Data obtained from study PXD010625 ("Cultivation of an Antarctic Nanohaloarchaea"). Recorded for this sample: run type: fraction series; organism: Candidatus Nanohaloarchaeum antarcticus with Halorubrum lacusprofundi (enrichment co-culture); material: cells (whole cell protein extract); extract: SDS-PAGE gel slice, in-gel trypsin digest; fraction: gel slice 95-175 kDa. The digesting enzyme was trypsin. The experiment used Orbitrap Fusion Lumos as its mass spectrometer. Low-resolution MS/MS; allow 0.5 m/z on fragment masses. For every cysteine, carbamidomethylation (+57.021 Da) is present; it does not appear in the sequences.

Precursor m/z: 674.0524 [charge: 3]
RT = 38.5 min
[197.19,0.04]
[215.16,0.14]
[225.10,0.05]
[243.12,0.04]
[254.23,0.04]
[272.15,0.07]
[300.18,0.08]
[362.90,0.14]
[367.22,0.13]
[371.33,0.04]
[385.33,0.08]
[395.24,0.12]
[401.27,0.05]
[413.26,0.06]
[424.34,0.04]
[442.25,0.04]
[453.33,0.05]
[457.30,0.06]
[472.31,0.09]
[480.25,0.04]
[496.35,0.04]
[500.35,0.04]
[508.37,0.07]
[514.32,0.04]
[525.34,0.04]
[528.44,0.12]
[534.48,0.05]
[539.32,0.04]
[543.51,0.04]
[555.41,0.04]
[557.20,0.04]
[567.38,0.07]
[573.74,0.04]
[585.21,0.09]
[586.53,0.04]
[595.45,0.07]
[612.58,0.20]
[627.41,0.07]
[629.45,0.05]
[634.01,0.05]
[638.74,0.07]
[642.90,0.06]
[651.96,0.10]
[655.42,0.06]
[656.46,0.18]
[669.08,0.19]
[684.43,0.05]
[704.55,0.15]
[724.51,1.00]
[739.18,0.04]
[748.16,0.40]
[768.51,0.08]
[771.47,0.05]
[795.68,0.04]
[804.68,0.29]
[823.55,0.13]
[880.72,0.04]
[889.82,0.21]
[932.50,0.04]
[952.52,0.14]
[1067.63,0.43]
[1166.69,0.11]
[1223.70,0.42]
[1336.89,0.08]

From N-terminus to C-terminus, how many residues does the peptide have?
20 residues in total.

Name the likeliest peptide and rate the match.
EIGLLSALGVDEVPVAGKPR
Estimated probability: 99%

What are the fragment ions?
215.16 -> a2 | 225.10 -> b2-H2O | 243.12 -> b2 | 254.23 -> y2-H2O | 300.18 -> b3 | 362.90 -> y7++ | 395.24 -> b4-H2O | 413.26 -> b4 | 457.30 -> y4 | 508.37 -> b5-H2O | 528.44 -> y5 | 534.48 -> y10++ | 595.45 -> b6-H2O | 612.58 -> y12++ | 627.41 -> y6 | 656.46 -> a7 | 669.08 -> y13++ | 684.43 -> b7 | 704.55 -> y14++ | 724.51 -> y7 | 748.16 -> y15++ | 804.68 -> y16++ | 823.55 -> y8 | 889.82 -> y18++ | 952.52 -> y9 | 1067.63 -> y10 | 1166.69 -> y11 | 1223.70 -> y12 | 1336.89 -> y13

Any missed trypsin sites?
No site was missed.

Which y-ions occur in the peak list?
y4, y5, y6, y7, y8, y9, y10, y11, y12, y13, y14, y15, y16 and y18.

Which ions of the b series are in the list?
b2, b3, b4 and b7.

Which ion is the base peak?
m/z 724.51 is y7: the last 7 residues (PVAGKPR), charge 1+.